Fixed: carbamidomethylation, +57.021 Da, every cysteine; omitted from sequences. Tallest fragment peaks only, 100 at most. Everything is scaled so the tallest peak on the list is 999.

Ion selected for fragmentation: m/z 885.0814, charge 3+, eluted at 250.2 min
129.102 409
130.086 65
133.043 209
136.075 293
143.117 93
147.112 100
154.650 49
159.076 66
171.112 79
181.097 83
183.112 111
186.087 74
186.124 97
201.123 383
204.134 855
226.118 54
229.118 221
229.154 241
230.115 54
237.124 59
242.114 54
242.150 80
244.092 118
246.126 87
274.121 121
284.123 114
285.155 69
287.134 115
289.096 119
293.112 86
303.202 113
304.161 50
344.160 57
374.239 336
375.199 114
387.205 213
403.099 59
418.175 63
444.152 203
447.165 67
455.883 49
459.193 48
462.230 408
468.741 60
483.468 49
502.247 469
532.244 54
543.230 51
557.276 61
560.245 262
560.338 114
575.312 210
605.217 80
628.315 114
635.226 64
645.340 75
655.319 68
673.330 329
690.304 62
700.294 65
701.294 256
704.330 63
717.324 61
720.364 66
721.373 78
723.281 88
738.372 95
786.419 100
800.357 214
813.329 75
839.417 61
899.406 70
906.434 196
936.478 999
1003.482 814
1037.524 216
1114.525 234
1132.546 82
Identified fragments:
| m/z | ion |
|---|---|
| 147.112 | y1 +K |
| 375.199 | y4 +GGN |
| 462.230 | y5 +S |
| 575.312 | y6 +L |
| 738.372 | y7 +Y |
| 839.417 | y8 +T |
| 936.478 | y9 +P |
| 468.741 | y9²⁺ |
| 1037.524 | y10 +T |
| 229.118 | b2 +EV |
| 899.406 | b9 |
| 129.102 | y1-H2O |
| 130.086 | y1-NH3 |
| 720.364 | y7-H2O |
| 201.123 | a2 |
| 186.087 | int(AGG) |
| 242.150 | int(IAG) |
| 244.092 | int(GDA) |
| 285.155 | int(VAN) |
| 133.043 | imm C(cam) |
| 136.075 | imm Y |
Likeliest peptide: EVANEGDALIAGGMCQTPTYLSGGNK, probability 90%
PTMs: only the fixed ones
Theoretical neutral mass: 2652.2160 Da
Error: +2.4 ppm
Matched intensity: 35%
Bond coverage: 10 of 25
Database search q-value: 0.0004
Residues whose order the peaks leave open: E1-V2, A3-L9, I10-Q16, G23-N25

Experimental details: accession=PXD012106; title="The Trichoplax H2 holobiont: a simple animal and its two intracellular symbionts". The specimen is from Trichoplax sp. H2. Experimental condition: material: whole animals. Proteolysis: trypsin. The spectra come from Q Exactive, and fragmentation was by HCD.